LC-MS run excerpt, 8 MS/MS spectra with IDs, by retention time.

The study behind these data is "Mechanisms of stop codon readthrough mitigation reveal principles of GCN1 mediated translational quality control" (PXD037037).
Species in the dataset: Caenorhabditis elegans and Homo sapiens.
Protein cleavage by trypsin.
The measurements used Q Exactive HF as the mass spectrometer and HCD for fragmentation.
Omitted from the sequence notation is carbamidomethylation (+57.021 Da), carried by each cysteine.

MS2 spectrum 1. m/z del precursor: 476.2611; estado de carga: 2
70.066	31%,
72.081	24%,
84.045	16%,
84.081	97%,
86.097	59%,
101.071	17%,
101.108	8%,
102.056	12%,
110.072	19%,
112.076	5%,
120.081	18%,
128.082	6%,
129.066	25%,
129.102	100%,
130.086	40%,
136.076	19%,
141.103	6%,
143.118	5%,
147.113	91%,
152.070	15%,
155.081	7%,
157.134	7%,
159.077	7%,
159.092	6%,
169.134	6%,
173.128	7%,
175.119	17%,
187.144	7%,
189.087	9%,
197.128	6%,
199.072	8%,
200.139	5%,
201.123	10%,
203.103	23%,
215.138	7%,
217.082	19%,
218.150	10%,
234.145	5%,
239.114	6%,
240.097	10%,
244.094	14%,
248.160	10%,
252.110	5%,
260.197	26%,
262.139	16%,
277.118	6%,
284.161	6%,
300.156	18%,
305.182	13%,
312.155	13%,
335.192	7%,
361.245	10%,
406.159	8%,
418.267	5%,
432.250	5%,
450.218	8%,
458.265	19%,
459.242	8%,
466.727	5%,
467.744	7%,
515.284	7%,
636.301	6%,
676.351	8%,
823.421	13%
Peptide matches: {"KFEEISAK": 0.99}
Monoisotopic mass: 950.5073 Da
Backbone bonds with an ion: 6 of 7
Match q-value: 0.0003
Protein: Dynactin subunit 1 (dnc-1, E2JKZ0)
Organism: Caenorhabditis elegans
Residues whose order the peaks leave open: none
Fragment assignments:
y1: 147.113
y2: 218.150
y3: 305.182
y4: 418.267
y6: 676.351
y7: 823.421
y1-18: 129.102
y1-17: 130.086
y2-18: 200.139
y2-17: 201.123
a1: 101.108
precursor-17(2+): 467.744
internal-FEE: 406.159
Imm-E-18: 84.045
Imm-K-17: 84.081
Imm-L/I: 86.097
Imm-E: 102.056
Imm-F: 120.081
Probable second peptide in the scan: AGDAWDSTK/2 at m/z 475.71, with b2 129.066, b3 244.094, y2 248.160, y3 335.192, y4 450.218, y5 636.301

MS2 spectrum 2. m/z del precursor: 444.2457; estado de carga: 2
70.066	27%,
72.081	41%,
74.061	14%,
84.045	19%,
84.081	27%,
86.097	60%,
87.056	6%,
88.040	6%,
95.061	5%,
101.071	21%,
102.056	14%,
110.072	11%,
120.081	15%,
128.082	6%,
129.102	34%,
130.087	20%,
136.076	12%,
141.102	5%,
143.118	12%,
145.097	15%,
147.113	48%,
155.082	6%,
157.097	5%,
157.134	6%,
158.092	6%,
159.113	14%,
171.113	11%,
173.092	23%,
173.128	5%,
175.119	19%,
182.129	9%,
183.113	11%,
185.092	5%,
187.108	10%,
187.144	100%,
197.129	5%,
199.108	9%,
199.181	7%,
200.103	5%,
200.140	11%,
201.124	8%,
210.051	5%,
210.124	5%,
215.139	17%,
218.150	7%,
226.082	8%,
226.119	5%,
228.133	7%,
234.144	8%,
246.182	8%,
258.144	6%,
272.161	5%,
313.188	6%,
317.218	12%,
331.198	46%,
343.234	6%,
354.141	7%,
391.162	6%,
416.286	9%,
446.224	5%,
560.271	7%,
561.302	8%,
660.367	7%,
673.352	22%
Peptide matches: {"TLLNDPSK": 0.99}
Monoisotopic mass: 886.4760 Da
Backbone bonds with an ion: 6 of 7
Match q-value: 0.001
Protein: Probable replication factor C subunit 5 (F44B9.8, P34429)
Organism: Caenorhabditis elegans
Residues whose order the peaks leave open: T1-L2
Fragment assignments:
y1: 147.113
y2: 234.144
y3: 331.198
y4: 446.224
y5: 560.271
y6: 673.352
b2: 215.139
y1-18: 129.102
y1-17: 130.087
y3-18: 313.188
b2-18: 197.129
a1: 74.061
a2: 187.144
internal-PS-28: 157.097
internal-PS: 185.092
internal-LN-28: 200.140
internal-LN: 228.133
Imm-P: 70.066
Imm-K-17: 84.081
Imm-L/I: 86.097
Imm-N: 87.056
Imm-D: 88.040

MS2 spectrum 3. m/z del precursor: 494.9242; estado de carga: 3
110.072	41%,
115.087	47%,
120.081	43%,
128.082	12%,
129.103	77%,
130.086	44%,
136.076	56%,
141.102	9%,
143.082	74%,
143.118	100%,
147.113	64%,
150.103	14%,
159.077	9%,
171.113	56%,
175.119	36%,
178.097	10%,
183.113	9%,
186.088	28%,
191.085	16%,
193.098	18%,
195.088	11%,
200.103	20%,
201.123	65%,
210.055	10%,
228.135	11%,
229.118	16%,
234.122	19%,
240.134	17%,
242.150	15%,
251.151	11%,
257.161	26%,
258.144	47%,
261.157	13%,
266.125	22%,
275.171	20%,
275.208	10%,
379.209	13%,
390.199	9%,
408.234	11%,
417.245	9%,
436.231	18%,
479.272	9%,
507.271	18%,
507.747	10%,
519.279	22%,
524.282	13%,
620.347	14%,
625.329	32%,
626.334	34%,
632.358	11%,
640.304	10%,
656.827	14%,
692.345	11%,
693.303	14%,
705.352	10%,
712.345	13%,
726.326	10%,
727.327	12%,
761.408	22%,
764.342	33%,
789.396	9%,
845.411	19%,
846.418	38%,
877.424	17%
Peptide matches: {"VAGIAGHIASTDDQK": 0.99}
Monoisotopic mass: 1481.7474 Da
Backbone bonds with an ion: 10 of 14
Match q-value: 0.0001
Protein: Dehydrogenase/reductase SDR family member 4 (dhrs-4, G5EGA6)
Organism: Caenorhabditis elegans
Residues whose order the peaks leave open: I4-G6, S10-D12
Fragment assignments:
y1: 147.113
y2: 275.171
y3: 390.199
y6: 693.303
y7: 764.342
y8: 877.424
y9(2+): 507.747
y13(2+): 656.827
y14(2+): 692.345
b2: 171.113
b3: 228.135
y1-18: 129.103
y1-17: 130.086
y2-18: 257.161
y2-17: 258.144
a2: 143.118
internal-AGI: 242.150
internal-AGH: 266.125
internal-IAGH: 379.209
Imm-H: 110.072
Probable second peptide in the scan: AAGYTTTFR/2 at m/z 494.25, with b2 143.082, y1 175.119, b3 200.103, y4 524.282, y5 625.329, y7 845.411

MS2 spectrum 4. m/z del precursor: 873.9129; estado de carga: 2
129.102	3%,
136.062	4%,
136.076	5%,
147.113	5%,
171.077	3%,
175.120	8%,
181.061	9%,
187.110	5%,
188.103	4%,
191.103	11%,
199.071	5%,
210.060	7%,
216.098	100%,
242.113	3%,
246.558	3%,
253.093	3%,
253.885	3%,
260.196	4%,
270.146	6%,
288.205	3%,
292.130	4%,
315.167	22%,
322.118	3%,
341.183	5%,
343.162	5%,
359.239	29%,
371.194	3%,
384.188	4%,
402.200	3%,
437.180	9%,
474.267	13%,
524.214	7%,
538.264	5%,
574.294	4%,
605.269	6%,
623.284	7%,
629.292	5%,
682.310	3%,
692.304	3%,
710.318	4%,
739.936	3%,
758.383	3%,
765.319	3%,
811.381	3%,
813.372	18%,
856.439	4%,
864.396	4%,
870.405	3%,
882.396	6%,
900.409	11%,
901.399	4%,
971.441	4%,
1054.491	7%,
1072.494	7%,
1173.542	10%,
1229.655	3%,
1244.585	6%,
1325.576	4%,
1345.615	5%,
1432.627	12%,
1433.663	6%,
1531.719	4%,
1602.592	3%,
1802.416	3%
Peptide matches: {"SQVSTATTASPSHDSVTA": 0.99}
Monoisotopic mass: 1745.8068 Da
Backbone bonds with an ion: 11 of 17
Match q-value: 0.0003
Protein: Zinc finger DHHC domain-containing protein 4 (dhhc-4, Q8I0G4)
Organism: Caenorhabditis elegans
Residues whose order the peaks leave open: S1-Q2, P11-S12, H13-V16, T17-A18
Fragment assignments:
y2: 191.103
y6: 629.292
y8: 813.372
y9: 900.409
y10: 971.441
y11: 1072.494
y12: 1173.542
y13: 1244.585
y14: 1345.615
y16: 1531.719
b2: 216.098
b3: 315.167
b4: 402.200
b6: 574.294
y9-18: 882.396
y11-18: 1054.491
b2-17: 199.071
b4-18: 384.188
a2: 188.103
internal-VS: 187.110
internal-HD: 253.093
internal-ASPS: 343.162
internal-PSHD: 437.180
internal-PSHDS: 524.214
internal-PSHDSV: 623.284

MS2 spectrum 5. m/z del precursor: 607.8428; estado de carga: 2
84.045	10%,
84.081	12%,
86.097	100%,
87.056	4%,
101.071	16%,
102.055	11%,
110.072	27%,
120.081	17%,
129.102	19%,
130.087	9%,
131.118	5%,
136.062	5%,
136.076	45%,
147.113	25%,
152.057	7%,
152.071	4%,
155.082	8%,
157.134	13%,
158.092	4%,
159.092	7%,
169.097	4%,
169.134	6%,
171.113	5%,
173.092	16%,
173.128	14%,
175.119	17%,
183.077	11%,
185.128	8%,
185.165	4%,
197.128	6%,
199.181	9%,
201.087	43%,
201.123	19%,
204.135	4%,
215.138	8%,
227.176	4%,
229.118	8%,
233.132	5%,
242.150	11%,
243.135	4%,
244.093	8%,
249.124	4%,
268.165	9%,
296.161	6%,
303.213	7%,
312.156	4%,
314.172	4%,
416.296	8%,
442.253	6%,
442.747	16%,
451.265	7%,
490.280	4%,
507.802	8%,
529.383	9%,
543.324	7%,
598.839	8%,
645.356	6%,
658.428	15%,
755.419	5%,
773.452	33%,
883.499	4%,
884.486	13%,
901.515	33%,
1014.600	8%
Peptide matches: {"EAIQDEILRK": 0.99}
Monoisotopic mass: 1213.6667 Da
Backbone bonds with an ion: 9 of 9
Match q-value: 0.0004
Protein: Piwi domain-containing protein (csr-1, H2KZD5)
Organism: Caenorhabditis elegans
Residues whose order the peaks leave open: none
Fragment assignments:
y1: 147.113
y2: 303.213
y3: 416.296
y4: 529.383
y5: 658.428
y6: 773.452
y7: 901.515
y7(2+): 451.265
y8: 1014.600
y8(2+): 507.802
y9(2+): 543.324
b2: 201.087
b3: 314.172
y1-18: 129.102
y1-17: 130.087
y7-18: 883.499
y7-17: 884.486
y7-18(2+): 442.253
y7-17(2+): 442.747
b2-18: 183.077
b3-18: 296.161
a1: 102.055
a2: 173.092
precursor-18(2+): 598.839
internal-AI-28: 157.134
internal-AI: 185.128
internal-IL-28: 199.181
internal-EI-28: 215.138
internal-IL: 227.176
internal-IQ: 242.150
internal-EI: 243.135
internal-QD: 244.093
Imm-E-18: 84.045
Imm-K-17: 84.081
Imm-L/I: 86.097
Imm-Q: 101.071

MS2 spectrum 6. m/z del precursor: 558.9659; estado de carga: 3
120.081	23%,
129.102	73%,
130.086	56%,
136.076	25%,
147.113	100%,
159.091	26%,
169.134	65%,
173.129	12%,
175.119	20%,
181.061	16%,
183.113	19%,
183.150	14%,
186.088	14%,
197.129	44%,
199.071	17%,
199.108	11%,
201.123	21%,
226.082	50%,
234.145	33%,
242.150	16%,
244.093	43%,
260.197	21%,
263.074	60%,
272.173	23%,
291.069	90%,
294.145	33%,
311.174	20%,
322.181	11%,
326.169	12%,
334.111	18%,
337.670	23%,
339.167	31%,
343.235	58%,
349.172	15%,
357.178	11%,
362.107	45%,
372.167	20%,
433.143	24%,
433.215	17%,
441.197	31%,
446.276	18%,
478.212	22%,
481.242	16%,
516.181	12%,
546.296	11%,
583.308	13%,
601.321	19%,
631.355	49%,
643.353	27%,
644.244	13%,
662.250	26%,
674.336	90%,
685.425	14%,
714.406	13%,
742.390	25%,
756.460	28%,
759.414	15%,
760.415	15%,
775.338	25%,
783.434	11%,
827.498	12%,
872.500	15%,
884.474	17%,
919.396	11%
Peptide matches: {"KLEETLSTVPVEDSK": 0.99}
Monoisotopic mass: 1673.8723 Da
Backbone bonds with an ion: 7 of 14
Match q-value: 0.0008
Protein: Nuclear anchorage protein 1 (anc-1, Q9N4M4)
Organism: Caenorhabditis elegans
Residues whose order the peaks leave open: K1-T5, S7-V9, P10-V11
Fragment assignments:
y1: 147.113
y2: 234.145
y3: 349.172
y4: 478.212
y6: 674.336
y6(2+): 337.670
y9(2+): 481.242
b5: 601.321
b6: 714.406
y1-18: 129.102
y1-17: 130.086
b5-18: 583.308
b7-18: 783.434
b8-18: 884.474
a3: 343.235
internal-PVE: 326.169
internal-PVED: 441.197

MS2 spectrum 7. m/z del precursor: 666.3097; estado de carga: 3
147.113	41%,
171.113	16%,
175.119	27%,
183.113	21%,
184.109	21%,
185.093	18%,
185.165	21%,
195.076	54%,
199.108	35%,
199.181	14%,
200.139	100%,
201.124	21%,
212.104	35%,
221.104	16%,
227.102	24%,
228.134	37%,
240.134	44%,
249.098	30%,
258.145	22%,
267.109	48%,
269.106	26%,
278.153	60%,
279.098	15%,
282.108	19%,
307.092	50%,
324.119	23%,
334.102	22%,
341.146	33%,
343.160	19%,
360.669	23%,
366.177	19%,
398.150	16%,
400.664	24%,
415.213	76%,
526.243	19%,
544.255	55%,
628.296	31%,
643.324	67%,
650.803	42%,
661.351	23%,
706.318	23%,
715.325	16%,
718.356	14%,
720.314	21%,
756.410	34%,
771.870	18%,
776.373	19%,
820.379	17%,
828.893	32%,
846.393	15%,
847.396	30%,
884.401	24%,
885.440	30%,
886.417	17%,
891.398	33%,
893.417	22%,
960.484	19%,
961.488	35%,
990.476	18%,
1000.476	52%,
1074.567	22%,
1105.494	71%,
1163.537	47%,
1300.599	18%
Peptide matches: {"NPENIEHYDELVEHMK": 0.99}
Monoisotopic mass: 1995.8996 Da
Backbone bonds with an ion: 14 of 15
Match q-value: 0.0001
Protein: Alpha-1,3/1,6-mannosyltransferase ALG2 (algn-2, Q19265)
Organism: Caenorhabditis elegans
Residues whose order the peaks leave open: D9-E10
Fragment assignments:
y1: 147.113
y2: 278.153
y3: 415.213
y4: 544.255
y5: 643.324
y6: 756.410
y8: 1000.476
y9: 1163.537
y10: 1300.599
y10(2+): 650.803
y11(2+): 715.325
y12(2+): 771.870
y13(2+): 828.893
y14(2+): 893.417
y15(3+): 628.296
b2: 212.104
b3: 341.146
y4-18: 526.243
y11-18(2+): 706.318
y13-17(2+): 820.379
y14-18(2+): 884.401
b2-17: 195.076
b3-17: 324.119
a2: 184.109
internal-PE-28: 199.108
internal-NI-28: 200.139
internal-PE: 227.102
internal-NI: 228.134
internal-EH-18: 249.098
internal-EH: 267.109
internal-HM: 269.106
internal-YD: 279.098
internal-VEH: 366.177
internal-EHM: 398.150

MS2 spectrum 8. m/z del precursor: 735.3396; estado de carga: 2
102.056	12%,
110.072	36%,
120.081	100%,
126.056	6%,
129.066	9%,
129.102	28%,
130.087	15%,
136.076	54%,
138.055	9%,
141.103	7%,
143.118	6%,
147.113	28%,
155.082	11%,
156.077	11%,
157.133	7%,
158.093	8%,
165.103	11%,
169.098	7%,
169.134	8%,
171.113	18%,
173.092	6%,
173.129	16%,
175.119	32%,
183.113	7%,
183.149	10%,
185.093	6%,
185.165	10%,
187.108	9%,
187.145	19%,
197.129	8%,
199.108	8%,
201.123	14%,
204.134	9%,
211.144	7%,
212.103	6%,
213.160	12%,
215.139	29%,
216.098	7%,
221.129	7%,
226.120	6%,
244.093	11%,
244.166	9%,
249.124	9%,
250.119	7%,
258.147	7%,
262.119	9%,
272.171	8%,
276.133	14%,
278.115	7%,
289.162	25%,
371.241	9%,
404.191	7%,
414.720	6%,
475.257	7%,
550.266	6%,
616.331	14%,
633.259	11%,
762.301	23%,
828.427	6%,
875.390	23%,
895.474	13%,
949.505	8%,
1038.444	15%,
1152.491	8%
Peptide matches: {"LGFNYIENDDNR": 0.99}
Monoisotopic mass: 1468.6583 Da
Backbone bonds with an ion: 9 of 11
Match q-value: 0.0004
Protein: EGF-like domain-containing protein (kola-2, Q21850)
Organism: Caenorhabditis elegans
Residues whose order the peaks leave open: L1-G2, N8-D9
Fragment assignments:
y1: 175.119
y2: 289.162
y3: 404.191
y5: 633.259
y6: 762.301
y7: 875.390
y8: 1038.444
y9: 1152.491
b2: 171.113
y1-17: 158.093
a2: 143.118
Imm-E: 102.056
Imm-F: 120.081
Imm-Y: 136.076